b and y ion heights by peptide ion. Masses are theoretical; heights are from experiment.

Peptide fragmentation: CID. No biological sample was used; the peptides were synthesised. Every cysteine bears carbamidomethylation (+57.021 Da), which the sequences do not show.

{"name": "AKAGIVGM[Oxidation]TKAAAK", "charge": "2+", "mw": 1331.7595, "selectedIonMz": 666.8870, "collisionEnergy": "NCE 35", "mz_values": [892.492, 567.321, 793.424, 540.350, 593.834, 441.282, 1133.635, 1062.598, 1115.624, 1186.661, 558.316, 531.802, 1005.576, 973.550, 360.224, 631.368, 522.797, 1044.587, 589.367, 845.455, 597.372, 736.402, 200.139, 218.150, 271.176, 488.319, 289.187, 446.750, 744.407, 423.231, 328.198, 487.279, 299.190, 503.292, 397.215], "intensity_values": [100, 97, 86, 48, 39, 34, 29, 27, 24, 17, 14, 13, 13, 13, 13, 12, 12, 11, 11, 8, 8, 7, 6, 6, 6, 6, 6, 5, 5, 4, 3, 2, 2, 2, 1], "annotation": ["y9", "y12^2+", "y8", "b6", "b13^2+", "b5", "y12", "y11", "b12", "b13", "b12^2+", "y11^2+", "y10", "b10", "y4", "y13^2+", "b11^2+", "b11", "y6", "b9", "b7", "y7", "b2", "y2", "b3", "y5", "y3", "y9^2+", "b8", "b9^2+", "b4", "b10^2+", "b7^2+", "y10^2+", "y8^2+"]}

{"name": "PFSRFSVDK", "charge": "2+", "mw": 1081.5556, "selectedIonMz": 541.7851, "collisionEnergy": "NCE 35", "mz_values": [936.457, 821.430, 468.732, 838.442, 262.140, 493.259, 488.262, 298.158, 411.219, 985.510, 245.128, 722.362, 635.330, 448.240, 419.725, 361.208, 361.685, 595.309, 751.410, 332.160, 376.208, 318.169], "intensity_values": [100, 68, 50, 40, 26, 21, 18, 17, 17, 15, 14, 14, 12, 10, 9, 8, 8, 7, 3, 3, 2, 1], "annotation": ["b8", "b7", "b8^2+", "y7", "y2", "y8^2+", "b4", "y5^2+", "b7^2+", "y8", "b2", "b6", "b5", "y4", "y7^2+", "y3", "b6^2+", "y5", "y6", "b3", "y6^2+", "b5^2+"]}

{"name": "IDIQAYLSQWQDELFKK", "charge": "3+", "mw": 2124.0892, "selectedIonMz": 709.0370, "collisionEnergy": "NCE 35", "mz_values": [948.996, 828.425, 892.454, 792.906, 1006.510, 654.833, 229.118, 541.298, 342.202, 470.261, 611.317, 664.403, 817.445, 547.287, 1093.568, 779.430, 332.705, 989.999, 907.488, 454.248, 1032.536, 904.477, 422.276, 1308.658, 535.360, 1221.626, 1461.701, 275.208, 390.219, 1218.615, 268.184, 1421.742, 1703.828, 1655.843, 1346.674, 1584.806, 1590.743], "intensity_values": [100, 100, 80, 50, 47, 14, 6, 5, 4, 3, 3, 3, 2, 2, 1, 1, 1, 1, 1, 1, 1, 1, 1, 1, 1, 1, 1, 1, 1, 1, 1, 1, 1, 1, 1, 1, 1], "annotation": ["y15^2+", "y13^2+", "y14^2+", "y12^2+", "y16^2+", "y10^2+", "b2", "b5", "b3", "b4", "y9^2+", "y5", "b7", "y8^2+", "y8", "y6", "y5^2+", "b16^2+", "y7", "y7^2+", "b9", "b8", "y3", "y10", "y4", "y9", "b12", "y2", "y6^2+", "b10", "y4^2+", "y11", "b14", "y13", "b11", "y12", "b13"]}

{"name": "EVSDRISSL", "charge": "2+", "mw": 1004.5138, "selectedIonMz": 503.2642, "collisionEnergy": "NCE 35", "mz_values": [219.134, 777.410, 306.166, 389.209, 787.394, 437.717, 229.118, 700.362, 288.179, 690.378, 575.351, 874.427, 587.278, 394.201, 876.479, 431.177, 316.150, 294.143], "intensity_values": [100, 81, 50, 48, 42, 24, 17, 17, 16, 11, 10, 9, 5, 4, 2, 2, 1, 1], "annotation": ["y2", "y7", "y3", "y7^2+", "b7", "b8^2+", "b2", "b6", "y5^2+", "y6", "y5", "b8", "b5", "b7^2+", "y8", "b4", "b3", "b5^2+"]}

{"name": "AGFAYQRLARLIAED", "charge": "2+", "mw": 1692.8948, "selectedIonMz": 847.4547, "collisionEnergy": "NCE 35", "mz_values": [780.936, 716.394, 716.415, 567.812, 900.515, 680.896, 794.394, 787.431, 978.516, 624.354, 907.478, 783.425, 510.235, 276.134, 394.219, 674.373, 347.171, 709.891, 638.293, 811.936, 1134.617, 489.761, 454.243, 592.841, 334.124, 528.812, 1056.616, 1184.675, 447.209, 263.087, 397.701, 1347.738, 1247.701, 1360.785, 1431.822, 1418.775], "intensity_values": [100, 21, 21, 14, 10, 10, 8, 7, 6, 6, 5, 3, 2, 2, 2, 2, 2, 2, 1, 1, 1, 1, 1, 1, 1, 1, 1, 1, 1, 1, 1, 1, 1, 1, 1, 1], "annotation": ["b14^2+", "y6", "b13^2+", "b10^2+", "y8", "b12^2+", "b7", "y7", "b9", "b11^2+", "b8", "y13^2+", "b5", "b3", "y7^2+", "y11^2+", "b4", "y12^2+", "b6", "y14^2+", "b10", "b9^2+", "b8^2+", "y10^2+", "y3", "y9^2+", "y9", "y10", "y4", "y2", "b7^2+", "y11", "b11", "b12", "b13", "y12"]}

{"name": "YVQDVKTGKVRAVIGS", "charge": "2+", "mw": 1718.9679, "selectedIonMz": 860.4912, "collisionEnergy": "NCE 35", "mz_values": [807.970, 779.459, 1115.690, 987.595, 722.917, 886.547, 1214.758, 829.525, 729.425, 607.883, 506.225, 834.436, 701.430, 602.362, 605.293, 1329.785, 1118.620, 778.960, 673.383, 1019.552, 391.198, 665.396, 415.266, 558.348, 510.280, 494.301, 1457.844, 733.388, 891.457, 446.232, 446.261, 263.139, 375.224, 276.155, 1345.759, 1444.827, 1274.722], "intensity_values": [100, 92, 62, 58, 36, 32, 31, 29, 27, 24, 23, 20, 19, 16, 15, 13, 7, 7, 7, 6, 5, 5, 5, 5, 4, 4, 4, 3, 3, 3, 3, 2, 2, 1, 1, 1, 1], "annotation": ["b15^2+", "b14^2+", "y11", "y10", "b13^2+", "y9", "y12", "y8", "y14^2+", "y12^2+", "b4", "b7", "y7", "y6", "b5", "y13", "b10", "y15^2+", "b12^2+", "b9", "b3", "y13^2+", "y8^2+", "y11^2+", "b9^2+", "y10^2+", "y14", "b6", "b8", "b8^2+", "y5", "b2", "y4", "y3", "b12", "b13", "b11"]}

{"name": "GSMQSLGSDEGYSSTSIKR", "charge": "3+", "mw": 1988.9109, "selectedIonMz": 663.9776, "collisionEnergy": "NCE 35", "mz_values": [693.828, 750.370, 604.276, 604.378, 621.802, 491.192, 564.288, 404.160, 923.436, 499.767, 778.442, 748.329, 276.101, 691.410, 389.725, 503.330, 471.256, 1127.569, 863.356, 346.208, 998.527, 941.505, 992.399, 908.407, 303.214, 1212.484, 1574.628, 1386.548, 1386.650, 1299.516, 252.169, 1687.712], "intensity_values": [100, 36, 16, 16, 9, 5, 5, 4, 3, 3, 2, 2, 1, 1, 1, 1, 1, 1, 1, 1, 1, 1, 1, 1, 1, 1, 1, 1, 1, 1, 1, 1], "annotation": ["y13^2+", "y14^2+", "b6", "y5", "y11^2+", "b5", "y10^2+", "b4", "y17^2+", "y9^2+", "y7", "b8", "b3", "y6", "y7^2+", "y4", "y8^2+", "y10", "b9", "y6^2+", "y9", "y8", "b10", "b18^2+", "y2", "b12", "b16", "b14", "y13", "b13", "y4^2+", "b17"]}

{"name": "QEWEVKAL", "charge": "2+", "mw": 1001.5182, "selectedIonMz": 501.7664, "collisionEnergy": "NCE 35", "mz_values": [331.234, 430.302, 745.424, 373.216, 559.345, 436.219, 203.139, 672.299, 258.108, 800.394, 573.230, 871.431, 444.188, 400.701, 874.467, 437.737, 280.176], "intensity_values": [100, 31, 22, 18, 17, 12, 11, 10, 7, 7, 5, 3, 3, 1, 1, 1, 1], "annotation": ["y3", "y4", "y6", "y6^2+", "y5", "b7^2+", "y2", "b5", "b2", "b6", "b4", "b7", "b3", "b6^2+", "y7", "y7^2+", "y5^2+"]}

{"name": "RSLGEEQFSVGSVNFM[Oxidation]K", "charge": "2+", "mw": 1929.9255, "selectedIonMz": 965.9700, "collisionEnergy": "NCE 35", "mz_values": [1133.559, 1376.680, 798.381, 947.458, 800.390, 819.400, 672.331, 1490.723, 1034.490, 543.289, 1190.580, 555.260, 1637.792, 1277.612, 984.482, 1259.609, 897.450, 441.217, 474.233, 1388.651, 1131.550, 741.360, 654.328, 630.308, 294.148, 745.865, 1784.827, 1687.800, 357.224, 414.246, 1574.716, 639.310, 1774.832, 595.794, 787.861, 844.403, 567.283, 759.351, 449.229, 1517.694, 694.829, 517.749], "intensity_values": [100, 57, 50, 48, 30, 30, 30, 27, 26, 24, 22, 21, 21, 18, 16, 15, 13, 10, 9, 9, 8, 8, 8, 5, 4, 4, 4, 3, 3, 3, 3, 2, 2, 2, 1, 1, 1, 1, 1, 1, 1, 1], "annotation": ["b10", "b13", "y7", "b8", "b7", "b15^2+", "b6", "b14", "b9", "b5", "b11", "y4", "b15", "b12", "y9", "y11", "y8", "y3", "b8^2+", "y12", "y10", "y6", "y5", "y11^2+", "y2", "b14^2+", "b16", "y15", "b3", "b4", "y14", "b12^2+", "y16", "b11^2+", "y14^2+", "y15^2+", "b10^2+", "y13^2+", "y8^2+", "y13", "y12^2+", "b9^2+"]}

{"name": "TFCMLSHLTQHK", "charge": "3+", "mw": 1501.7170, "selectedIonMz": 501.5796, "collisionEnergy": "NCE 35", "mz_values": [627.808, 495.730, 547.792, 249.123, 482.272, 701.342, 678.813, 425.730, 409.154, 439.188, 513.278, 313.685, 626.362, 412.230, 610.284, 382.214, 653.279, 546.254, 540.195, 763.421, 740.311, 284.172, 877.370, 257.143, 147.113, 990.454, 963.537, 206.619, 1091.501], "intensity_values": [100, 17, 12, 9, 8, 8, 2, 2, 1, 1, 1, 1, 1, 1, 1, 1, 1, 1, 1, 1, 1, 1, 1, 1, 1, 1, 1, 1, 1], "annotation": ["y10^2+", "b8^2+", "y9^2+", "b2", "y8^2+", "y11^2+", "b11^2+", "y7^2+", "b3", "b7^2+", "y4", "y5^2+", "y5", "y3", "b10^2+", "y6^2+", "b5", "b9^2+", "b4", "y6", "b6", "y2", "b7", "y4^2+", "y1", "b8", "y8", "y3^2+", "b9"]}

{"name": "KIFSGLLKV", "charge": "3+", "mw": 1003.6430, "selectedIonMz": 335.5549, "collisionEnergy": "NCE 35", "mz_values": [359.265, 533.308, 323.700, 236.678, 472.349, 265.189, 180.136, 246.181, 444.289, 389.255, 242.186, 476.287, 646.392, 118.086, 529.371, 380.242, 308.705, 238.647, 267.158, 382.239, 195.131, 759.476, 438.781], "intensity_values": [100, 47, 47, 25, 16, 13, 10, 9, 8, 7, 7, 6, 6, 5, 4, 4, 3, 3, 3, 2, 1, 1, 1], "annotation": ["y3", "b5", "b6^2+", "y4^2+", "y4", "y5^2+", "y3^2+", "y2", "b8^2+", "b3", "b2", "b4", "b6", "y1", "y5", "b7^2+", "y6^2+", "b4^2+", "b5^2+", "y7^2+", "b3^2+", "b7", "y8^2+"]}

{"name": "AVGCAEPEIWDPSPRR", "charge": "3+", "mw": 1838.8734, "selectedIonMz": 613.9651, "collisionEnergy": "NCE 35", "mz_values": [835.391, 726.865, 727.385, 691.347, 626.825, 306.682, 806.880, 588.245, 388.165, 513.778, 459.202, 1228.530, 578.299, 457.236, 428.273, 814.340, 927.424, 228.134, 833.388, 884.925, 685.297, 214.640, 175.119, 364.196, 331.220, 515.305, 1026.548, 258.156, 1113.503, 913.464], "intensity_values": [100, 27, 27, 12, 10, 8, 7, 3, 2, 2, 2, 2, 1, 1, 1, 1, 1, 1, 1, 1, 1, 1, 1, 1, 1, 1, 1, 1, 1, 1], "annotation": ["y14^2+", "y12^2+", "y6", "y11^2+", "y10^2+", "y5^2+", "y13^2+", "b6", "b4", "y8^2+", "b5", "b11", "y9^2+", "y7^2+", "y3", "b8", "b9", "b3", "b15^2+", "y15^2+", "b7", "y3^2+", "y1", "y6^2+", "y2", "y4", "y8", "y4^2+", "b10", "y7"]}